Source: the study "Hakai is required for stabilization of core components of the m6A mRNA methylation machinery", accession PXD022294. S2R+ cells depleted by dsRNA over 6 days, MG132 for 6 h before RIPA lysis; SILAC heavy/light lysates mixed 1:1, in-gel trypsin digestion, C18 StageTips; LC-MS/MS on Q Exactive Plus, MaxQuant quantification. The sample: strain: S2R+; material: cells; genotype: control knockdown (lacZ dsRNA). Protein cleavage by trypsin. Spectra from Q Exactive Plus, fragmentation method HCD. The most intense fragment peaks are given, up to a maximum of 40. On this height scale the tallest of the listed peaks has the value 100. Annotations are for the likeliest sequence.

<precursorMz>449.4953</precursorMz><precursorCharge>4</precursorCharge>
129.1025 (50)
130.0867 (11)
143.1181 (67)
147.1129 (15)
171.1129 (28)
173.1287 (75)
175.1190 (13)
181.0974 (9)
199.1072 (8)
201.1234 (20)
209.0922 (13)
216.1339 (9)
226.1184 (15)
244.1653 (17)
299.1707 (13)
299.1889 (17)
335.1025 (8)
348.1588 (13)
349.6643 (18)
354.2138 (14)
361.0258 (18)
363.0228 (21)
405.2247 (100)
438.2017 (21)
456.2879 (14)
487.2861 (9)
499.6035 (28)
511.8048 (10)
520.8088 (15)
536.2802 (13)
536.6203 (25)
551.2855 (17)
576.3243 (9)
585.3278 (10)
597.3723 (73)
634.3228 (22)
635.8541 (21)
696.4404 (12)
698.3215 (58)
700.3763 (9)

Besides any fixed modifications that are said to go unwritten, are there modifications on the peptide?
No, none.

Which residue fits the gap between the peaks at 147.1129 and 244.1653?
Gap of 97.0524 observed, consistent with residue mass 97.0528 for proline (P).

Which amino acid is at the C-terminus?
K, that is, lysine.

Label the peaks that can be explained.
147.1129 is y1 +K | 244.1653 is y2 +P | 597.3723 is y5 +PQK | 299.1889 is y5²⁺ | 696.4404 is y6 +V | 456.2879 is y8²⁺ +SK | 520.8088 is y9²⁺ +E | 585.3278 is y10²⁺ +E | 635.8541 is y11²⁺ +T | 700.3763 is y12²⁺ +E | 499.6035 is y13³⁺ +P | 171.1129 is b2 +AV | 299.1707 is b3 +Q | 129.1025 is y1-H2O | 130.0867 is y1-NH3 | 511.8048 is y9-H2O²⁺ | 576.3243 is y10-H2O²⁺ | 143.1181 is a2 | 354.2138 is int(PQK)

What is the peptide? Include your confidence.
{"AVQPETEESKVPQKPK": "99%"}

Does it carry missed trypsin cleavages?
1 altogether: after K10.

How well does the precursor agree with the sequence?
The calculated value is m/z 449.4954, and the resulting error is -0.1 ppm.